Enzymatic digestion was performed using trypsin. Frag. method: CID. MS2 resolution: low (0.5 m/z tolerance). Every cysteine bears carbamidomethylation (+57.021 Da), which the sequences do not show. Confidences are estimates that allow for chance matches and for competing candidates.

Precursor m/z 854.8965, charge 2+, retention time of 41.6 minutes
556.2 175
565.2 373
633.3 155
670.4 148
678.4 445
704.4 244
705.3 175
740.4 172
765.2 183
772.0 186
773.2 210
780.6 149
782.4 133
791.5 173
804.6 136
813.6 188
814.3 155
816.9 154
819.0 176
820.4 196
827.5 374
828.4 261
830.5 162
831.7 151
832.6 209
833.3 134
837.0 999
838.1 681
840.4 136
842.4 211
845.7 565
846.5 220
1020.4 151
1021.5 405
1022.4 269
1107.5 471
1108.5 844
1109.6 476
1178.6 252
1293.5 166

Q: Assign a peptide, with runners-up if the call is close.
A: IGGSTDASDNIISDTDK (confidence 0.99)

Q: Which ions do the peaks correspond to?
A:
565.2	y5
678.4	y6
791.5	y7
1020.4	y9
1107.5	y10
1178.6	y11
1293.5	y12
845.7	precursor-H2O^2+

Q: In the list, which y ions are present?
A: y5, y6, y7, y9, y10, y11 and y12.

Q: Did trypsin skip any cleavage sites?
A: None.

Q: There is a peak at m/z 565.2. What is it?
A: The peak at m/z 565.2 comes from y5, that is, the last 5 residues (SDTDK), charge 1+.